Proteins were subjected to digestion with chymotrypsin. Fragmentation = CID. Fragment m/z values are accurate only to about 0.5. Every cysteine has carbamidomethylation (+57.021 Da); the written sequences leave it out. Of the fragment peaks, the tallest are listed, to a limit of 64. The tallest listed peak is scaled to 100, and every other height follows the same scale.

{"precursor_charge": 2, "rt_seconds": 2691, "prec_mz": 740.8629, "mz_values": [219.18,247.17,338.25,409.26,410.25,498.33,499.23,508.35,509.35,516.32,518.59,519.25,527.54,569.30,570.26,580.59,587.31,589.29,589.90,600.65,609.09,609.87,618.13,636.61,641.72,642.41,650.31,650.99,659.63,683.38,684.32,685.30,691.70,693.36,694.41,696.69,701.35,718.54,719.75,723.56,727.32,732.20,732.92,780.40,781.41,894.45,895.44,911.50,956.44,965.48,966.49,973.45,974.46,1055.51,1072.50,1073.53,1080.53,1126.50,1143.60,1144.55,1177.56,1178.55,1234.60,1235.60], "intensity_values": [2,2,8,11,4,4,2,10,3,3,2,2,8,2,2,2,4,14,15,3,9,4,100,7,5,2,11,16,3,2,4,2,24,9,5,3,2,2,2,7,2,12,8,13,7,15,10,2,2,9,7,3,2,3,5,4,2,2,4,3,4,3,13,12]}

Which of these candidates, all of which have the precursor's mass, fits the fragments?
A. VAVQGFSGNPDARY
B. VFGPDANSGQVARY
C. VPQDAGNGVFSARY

Choose B, VFGPDANSGQVARY. b and y ions matched in the spectrum: 6 for A, 22 for B and 7 for C.

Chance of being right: 99%
Labelled peaks:
618.13  y12²⁺
691.70  y13²⁺
894.45  y8
589.29  y11²⁺
780.40  y7
1234.60  y12
1235.60  y12 iso1
732.20  precursor-H2O²⁺
650.31  b13²⁺
409.26  y3
895.44  y8 iso1
508.35  y4
693.36  y6
965.48  y9
338.25  y2
781.41  y7 iso1
966.49  y9 iso1
1072.50  b11
694.41  y6 iso1
684.32  b7-NH3
1177.56  y11
498.33  b5-H2O
1143.60  b12
587.31  b6
1073.53  b11 iso1
410.25  y3 iso1
1178.55  y11 iso1
509.35  y4 iso1
1144.55  b12 iso1
516.32  b5
1055.51  b11-NH3
973.45  b10
1126.50  b12-NH3
974.46  b10 iso1
683.38  b7-H2O
570.26  b6-NH3
1080.53  y10
219.18  a2
569.30  b6-H2O
956.44  b10-NH3
685.30  b7-NH3 iso1
701.35  b7
247.17  b2